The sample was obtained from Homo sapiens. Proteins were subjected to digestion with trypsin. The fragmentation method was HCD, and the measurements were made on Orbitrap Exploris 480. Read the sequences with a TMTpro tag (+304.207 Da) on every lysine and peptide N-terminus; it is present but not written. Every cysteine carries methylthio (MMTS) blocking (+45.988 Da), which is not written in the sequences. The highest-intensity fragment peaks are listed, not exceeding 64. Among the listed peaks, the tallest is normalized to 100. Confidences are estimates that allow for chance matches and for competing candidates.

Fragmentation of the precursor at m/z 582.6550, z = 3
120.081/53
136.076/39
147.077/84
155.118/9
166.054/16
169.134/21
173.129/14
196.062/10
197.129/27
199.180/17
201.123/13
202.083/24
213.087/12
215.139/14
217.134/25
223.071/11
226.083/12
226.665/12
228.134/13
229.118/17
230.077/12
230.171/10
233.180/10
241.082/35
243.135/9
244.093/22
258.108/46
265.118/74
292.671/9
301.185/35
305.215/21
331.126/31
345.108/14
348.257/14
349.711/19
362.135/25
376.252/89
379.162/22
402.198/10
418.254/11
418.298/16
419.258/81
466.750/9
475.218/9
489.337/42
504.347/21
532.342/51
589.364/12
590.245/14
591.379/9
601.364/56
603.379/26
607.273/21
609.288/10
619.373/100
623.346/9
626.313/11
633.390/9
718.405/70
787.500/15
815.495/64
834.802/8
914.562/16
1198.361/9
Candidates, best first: {"NLSPVVSNELLEQ": "confident"}
Modified residues: only the fixed ones; Precursor error: -5.7 ppm; Explained intensity: 37%; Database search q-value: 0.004; Protein's organism: Homo sapiens; Termini: one end was not made by the enzyme; Order not fixed by the main ion series: P4-V5, S7-E12
Annotated peaks:
147.077 → y1
258.108 → y2-H2O
305.215 → tag ion
331.126 → int SNE
419.258 → b1
504.347 → a2
532.342 → b2
591.379 → a3
601.364 → b3-H2O
619.373 → b3
626.313 → int PVVSNE
787.500 → a5
815.495 → b5
914.562 → b6